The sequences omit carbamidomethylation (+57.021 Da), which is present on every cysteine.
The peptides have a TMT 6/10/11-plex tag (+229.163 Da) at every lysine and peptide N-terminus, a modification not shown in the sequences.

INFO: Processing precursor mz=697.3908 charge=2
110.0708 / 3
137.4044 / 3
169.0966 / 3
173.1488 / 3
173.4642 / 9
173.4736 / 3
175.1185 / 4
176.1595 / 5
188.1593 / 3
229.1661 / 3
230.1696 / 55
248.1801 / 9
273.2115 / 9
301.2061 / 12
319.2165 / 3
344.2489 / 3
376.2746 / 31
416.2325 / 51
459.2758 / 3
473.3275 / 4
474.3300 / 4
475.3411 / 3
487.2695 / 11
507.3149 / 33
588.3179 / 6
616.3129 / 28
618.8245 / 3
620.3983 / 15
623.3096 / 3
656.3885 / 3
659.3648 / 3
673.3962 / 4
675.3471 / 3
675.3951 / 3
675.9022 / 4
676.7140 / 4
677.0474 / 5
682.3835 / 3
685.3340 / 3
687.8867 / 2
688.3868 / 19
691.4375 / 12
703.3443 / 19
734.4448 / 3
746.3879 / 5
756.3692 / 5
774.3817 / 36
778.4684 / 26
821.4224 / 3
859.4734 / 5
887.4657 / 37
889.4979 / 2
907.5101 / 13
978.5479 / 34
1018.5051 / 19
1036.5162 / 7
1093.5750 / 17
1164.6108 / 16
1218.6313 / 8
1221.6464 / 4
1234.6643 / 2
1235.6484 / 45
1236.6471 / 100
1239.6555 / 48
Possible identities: {"ADAESAIMK": "very strong"}
Mods: only the fixed ones
Elemental formula: C54[13C]8H106N12[15N]2O19S
Monoisotopic mass: 1392.7688 Da
Precursor mass error: -1.3 ppm
Share of listed intensity explained: 60%
Bond coverage: 8 of 8
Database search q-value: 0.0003
Taxon: Chaetomium thermophilum
Measured neutral mass: 1392.767 Da
Peaks accounted for: cleaved tag 230.1696, a1 273.2115, b1 301.2061, y1 376.2746, b2 416.2325, a3 459.2758, b3 487.2695, y2 507.3149, a4 588.3179, b4 616.3129, y3 620.3983, a5 675.3471, b5-H2O 685.3340, p-H2O^2 688.3868, y4 691.4375, b5 703.3443, a6 746.3879, b6-H2O 756.3692, b6 774.3817, y5 778.4684, a7 859.4734, b7 887.4657, y6-H2O 889.4979, y6 907.5101, y7 978.5479, b8 1018.5051, y8 1093.5750

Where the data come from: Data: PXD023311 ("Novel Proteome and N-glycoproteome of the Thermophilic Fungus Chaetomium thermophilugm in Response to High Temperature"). Organism(s): Thermochaetoides thermophila. Experimental condition: strain: CGMCC 3.17990; material: mycelium; medium: CCM medium; time: 3 days growth; temperature: 30, 50 and 55 °C mixed in one TMT set; fraction: 11. Proteins were cut into peptides with trypsin. How were the spectra acquired? On Q Exactive Plus, using HCD.